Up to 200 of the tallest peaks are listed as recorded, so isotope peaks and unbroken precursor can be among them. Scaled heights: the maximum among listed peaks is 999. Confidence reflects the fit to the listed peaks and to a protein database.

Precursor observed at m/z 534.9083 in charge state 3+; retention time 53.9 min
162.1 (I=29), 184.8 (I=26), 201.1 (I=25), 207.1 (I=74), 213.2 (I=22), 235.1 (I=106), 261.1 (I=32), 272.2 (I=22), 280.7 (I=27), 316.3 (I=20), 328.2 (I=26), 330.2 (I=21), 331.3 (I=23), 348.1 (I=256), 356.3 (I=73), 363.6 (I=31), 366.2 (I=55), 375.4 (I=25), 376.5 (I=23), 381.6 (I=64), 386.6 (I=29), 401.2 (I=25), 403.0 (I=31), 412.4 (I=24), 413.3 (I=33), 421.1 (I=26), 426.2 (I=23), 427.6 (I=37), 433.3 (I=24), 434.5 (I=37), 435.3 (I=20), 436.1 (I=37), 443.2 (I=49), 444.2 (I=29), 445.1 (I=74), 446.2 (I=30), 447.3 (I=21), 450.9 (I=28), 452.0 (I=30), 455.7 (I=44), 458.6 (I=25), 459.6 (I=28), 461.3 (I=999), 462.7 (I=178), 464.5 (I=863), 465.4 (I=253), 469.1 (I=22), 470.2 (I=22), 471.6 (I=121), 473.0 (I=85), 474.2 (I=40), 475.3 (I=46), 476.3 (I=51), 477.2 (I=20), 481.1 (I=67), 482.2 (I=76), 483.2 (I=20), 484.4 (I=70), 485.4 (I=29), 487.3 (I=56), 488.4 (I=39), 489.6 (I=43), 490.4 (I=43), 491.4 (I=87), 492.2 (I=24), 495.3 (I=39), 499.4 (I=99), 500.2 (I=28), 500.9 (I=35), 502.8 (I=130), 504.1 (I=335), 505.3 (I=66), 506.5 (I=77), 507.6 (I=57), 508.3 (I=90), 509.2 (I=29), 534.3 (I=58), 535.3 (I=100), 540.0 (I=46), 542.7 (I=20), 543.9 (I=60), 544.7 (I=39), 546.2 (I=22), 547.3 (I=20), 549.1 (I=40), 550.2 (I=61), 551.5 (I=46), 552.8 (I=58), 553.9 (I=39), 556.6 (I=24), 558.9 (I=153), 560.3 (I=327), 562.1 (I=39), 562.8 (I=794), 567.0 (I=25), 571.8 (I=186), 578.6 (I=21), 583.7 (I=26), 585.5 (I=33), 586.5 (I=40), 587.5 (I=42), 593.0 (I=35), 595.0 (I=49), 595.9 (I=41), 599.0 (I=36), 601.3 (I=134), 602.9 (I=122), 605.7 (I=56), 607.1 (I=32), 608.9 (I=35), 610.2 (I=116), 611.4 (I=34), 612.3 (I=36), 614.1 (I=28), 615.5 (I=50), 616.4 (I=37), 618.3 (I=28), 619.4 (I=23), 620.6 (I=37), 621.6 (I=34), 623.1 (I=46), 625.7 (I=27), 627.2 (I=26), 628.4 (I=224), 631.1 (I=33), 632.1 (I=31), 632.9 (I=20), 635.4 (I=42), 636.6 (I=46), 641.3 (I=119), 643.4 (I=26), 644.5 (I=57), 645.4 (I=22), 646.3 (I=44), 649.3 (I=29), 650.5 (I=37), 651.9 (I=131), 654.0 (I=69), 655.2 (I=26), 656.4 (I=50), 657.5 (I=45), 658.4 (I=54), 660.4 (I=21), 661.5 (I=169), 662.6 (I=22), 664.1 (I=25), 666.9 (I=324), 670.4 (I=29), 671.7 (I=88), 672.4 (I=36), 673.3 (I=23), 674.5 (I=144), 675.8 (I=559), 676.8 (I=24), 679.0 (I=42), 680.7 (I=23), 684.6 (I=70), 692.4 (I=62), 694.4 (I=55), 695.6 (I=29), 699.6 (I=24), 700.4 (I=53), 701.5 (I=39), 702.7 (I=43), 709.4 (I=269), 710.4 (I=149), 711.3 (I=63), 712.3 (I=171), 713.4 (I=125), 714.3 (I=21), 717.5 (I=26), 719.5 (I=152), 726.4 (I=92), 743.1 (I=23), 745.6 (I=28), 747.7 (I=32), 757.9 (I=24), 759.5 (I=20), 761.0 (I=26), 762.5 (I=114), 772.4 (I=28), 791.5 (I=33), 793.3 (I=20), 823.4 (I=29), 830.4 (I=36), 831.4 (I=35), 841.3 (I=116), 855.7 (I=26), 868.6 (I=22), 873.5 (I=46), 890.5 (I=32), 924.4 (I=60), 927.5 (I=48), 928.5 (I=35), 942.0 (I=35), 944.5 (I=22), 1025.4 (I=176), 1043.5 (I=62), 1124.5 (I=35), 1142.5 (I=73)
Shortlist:
1. FSMDC[+57.0215]AETTVLSNK (99%)
Chemical formula: C66H107N17O25S2
Theoretical neutral mass: 1601.7065 Da
Mass error: -2.2 ppm
Matched intensity: 34%
Bonds covered: 10 of 13
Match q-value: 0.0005
Measured neutral mass: 1601.703 Da
Explained peaks:
235.1: b2+
261.1: y2+
348.1: y3+
366.2: b3+
461.3: y4+
462.7: b8-H2O++
471.6: b8++
473.0: y9-H2O++
560.3: y5+
562.8: b10-H2O++
571.8: b10++
628.4: b11++
641.3: b5+
661.5: y6+
662.6: y6+ isotope
671.7: b12++
675.8: y12-H2O++
712.3: b6+
762.5: y7+
841.3: b7+
1025.4: b9-H2O+
1142.5: b10+

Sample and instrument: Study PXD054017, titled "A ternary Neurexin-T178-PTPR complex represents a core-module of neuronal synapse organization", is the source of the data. Species in the dataset: Mus musculus and Rattus norvegicus. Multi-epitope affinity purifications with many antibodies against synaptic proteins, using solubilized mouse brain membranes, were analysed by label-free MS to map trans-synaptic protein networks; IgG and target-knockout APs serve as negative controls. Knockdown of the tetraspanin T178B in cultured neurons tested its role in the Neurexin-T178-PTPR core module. Recorded for this sample: material: brain membrane fraction; treatment: affinity purification with anti-NRX3; method: Orbitrap Elite, CID top10. Proteins were proteolysed with trypsin. Peptide fragmentation: CID. Fragments were measured at unit resolution, so match them within 0.5 m/z.